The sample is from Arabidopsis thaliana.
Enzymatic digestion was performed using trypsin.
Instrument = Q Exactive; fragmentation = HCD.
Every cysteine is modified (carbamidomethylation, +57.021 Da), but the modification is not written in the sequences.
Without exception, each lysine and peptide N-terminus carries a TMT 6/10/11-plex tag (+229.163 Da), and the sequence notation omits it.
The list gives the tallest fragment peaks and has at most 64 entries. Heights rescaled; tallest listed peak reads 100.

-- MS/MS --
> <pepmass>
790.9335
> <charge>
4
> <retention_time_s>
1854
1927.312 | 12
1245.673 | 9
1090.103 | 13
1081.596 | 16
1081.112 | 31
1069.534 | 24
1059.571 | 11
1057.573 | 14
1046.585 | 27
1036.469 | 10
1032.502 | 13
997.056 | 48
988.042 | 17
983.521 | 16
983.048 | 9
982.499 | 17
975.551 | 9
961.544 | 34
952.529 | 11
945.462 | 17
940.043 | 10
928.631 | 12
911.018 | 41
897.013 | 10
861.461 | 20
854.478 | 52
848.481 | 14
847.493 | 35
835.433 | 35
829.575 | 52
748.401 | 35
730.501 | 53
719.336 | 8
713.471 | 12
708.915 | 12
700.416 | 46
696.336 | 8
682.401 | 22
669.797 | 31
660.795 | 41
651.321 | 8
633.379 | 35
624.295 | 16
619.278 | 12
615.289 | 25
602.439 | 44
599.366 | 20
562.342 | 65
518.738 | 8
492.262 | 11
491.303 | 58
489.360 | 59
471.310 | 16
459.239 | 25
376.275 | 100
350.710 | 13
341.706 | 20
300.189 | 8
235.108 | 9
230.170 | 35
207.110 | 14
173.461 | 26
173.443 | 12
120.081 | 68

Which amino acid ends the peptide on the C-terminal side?
K = lysine.

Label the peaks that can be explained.
- 120.081: Imm-F
- 207.110: int(SF-CO)
- 230.170: cleaved tag
- 235.108: int(SF)
- 376.275: y1
- 471.310: b3
- 491.303: y2
- 562.342: y3
- 599.366: b4
- 633.379: y4
- 682.401: b5-H2O
- 700.416: b5
- 708.915: b9^2+
- 748.401: y5
- 835.433: y6
- 847.493: b6
- 854.478: b11^2+
- 861.461: int(PDKYQ)
- 911.018: b12^2+
- 952.529: b13-H2O^2+
- 961.544: b13^2+
- 982.499: y7
- 988.042: b14-H2O^2+
- 997.056: b14^2+
- 1046.585: b15^2+
- 1059.571: b8
- 1069.534: y8
- 1081.112: b16-H2O^2+
- 1081.596: b16-NH3^2+
- 1090.103: b16^2+

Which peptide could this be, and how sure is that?
GAIQTFPDKYQITAVSFSDAADK
How sure: 99%

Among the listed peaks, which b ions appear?
b3, b4, b5, b6, b8, b9, b11, b12, b13, b14, b15 and b16.

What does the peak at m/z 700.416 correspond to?
m/z 700.416 is identified as b5, representing the first 5 residues (GAIQT), charge 1+.

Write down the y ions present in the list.
y1, y2, y3, y4, y5, y6, y7 and y8.

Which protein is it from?
At2g43770 (At2g43770, O22826), residues 172 to 194 (other genes whose proteins hold it: 1).